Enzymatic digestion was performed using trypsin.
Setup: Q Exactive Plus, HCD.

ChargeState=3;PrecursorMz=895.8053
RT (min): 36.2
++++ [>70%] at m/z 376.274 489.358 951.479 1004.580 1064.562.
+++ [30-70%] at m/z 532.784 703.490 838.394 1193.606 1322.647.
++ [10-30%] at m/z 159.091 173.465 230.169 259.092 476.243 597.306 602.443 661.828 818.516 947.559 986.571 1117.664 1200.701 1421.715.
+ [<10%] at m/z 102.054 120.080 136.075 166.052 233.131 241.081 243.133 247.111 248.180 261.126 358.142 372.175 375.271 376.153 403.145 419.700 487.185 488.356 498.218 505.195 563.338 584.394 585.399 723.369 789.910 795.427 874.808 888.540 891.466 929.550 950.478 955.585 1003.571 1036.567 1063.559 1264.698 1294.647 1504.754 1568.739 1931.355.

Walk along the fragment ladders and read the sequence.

Precursor m/z 895.8053, charge 3+, neutral mass 2684.394 Da.

In the y series, reading runs from the C-terminus and begins at water plus a proton (19.018):
y1 376.274: +357.256 = K(+229.16)
y2 489.358: +113.084 = L/I
y3 602.443: +113.085 = L/I
y4 703.490: +101.047 = T
y5 818.516: +115.026 = D
y6 947.559: +129.043 = E
y7 1004.580: +57.021 = G
y8 1117.664: +113.084 = L/I
y9 1264.698: +147.034 = M(+15.99)
Remaining mass between the last y ion and MH+: 1420.70 = residues not identified by this step

b ions read from the N-terminal end; the starting point is a proton (1.007):
b 563.338: +562.331 = residues not identified by this step
b 723.369: +160.031 = C(+57.02)
b 838.394: +115.025 = D
b 951.479: +113.085 = L/I
b 1064.562: +113.083 = L/I
b 1193.606: +129.044 = E
b 1322.647: +129.041 = E
b 1421.715: +99.068 = V
b 1568.739: +147.024 = M(+15.99)

Partial sequence: [562.331]C[Carbamidomethyl]DLLEEVM[Oxidation]LGEDTLLK[TMT6plex]. L is written for L/I.

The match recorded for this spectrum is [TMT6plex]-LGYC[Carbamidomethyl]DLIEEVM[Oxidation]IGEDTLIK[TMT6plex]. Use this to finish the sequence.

[TMT6plex]-LGY weighs 562.332, for the gap of 562.331.
Calculated mass 2684.406 Da; observed 2684.394 Da.

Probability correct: 0.99
Fragment assignments: 376.274 y1 +K[TMT6plex] | 489.358 y2 +I | 602.443 y3 +L | 703.490 y4 +T | 818.516 y5 +D | 947.559 y6 +E | 1004.580 y7 +G | 1117.664 y8 +I | 1264.698 y9 +M[Oxidation] | 563.338 b3 +[TMT6plex]-LGY | 723.369 b4 +C[Carbamidomethyl] | 838.394 b5 +D | 951.479 b6 +L | 1064.562 b7 +I | 1193.606 b8 +E | 1322.647 b9 +E | 1421.715 b10 +V | 1568.739 b11 +M[Oxidation] | 929.550 y6-H2O | 986.571 y7-H2O | 1200.701 y9-CH4SO | 1504.754 b11-CH4SO | 1036.567 a7 | 1294.647 a9 | 233.131 internal M[Oxidation]I-CO | 241.081 internal EE-H2O | 243.133 internal IE | 247.111 internal VM[Oxidation] | 259.092 internal EE | 261.126 internal M[Oxidation]I | 358.142 internal EVM[Oxidation]-H2O | 372.175 internal IEE | 376.153 internal EVM[Oxidation] | 403.145 internal GEDT | 505.195 internal EEVM[Oxidation] | 102.054 immonium E | 136.075 immonium Y | 230.169 whole tag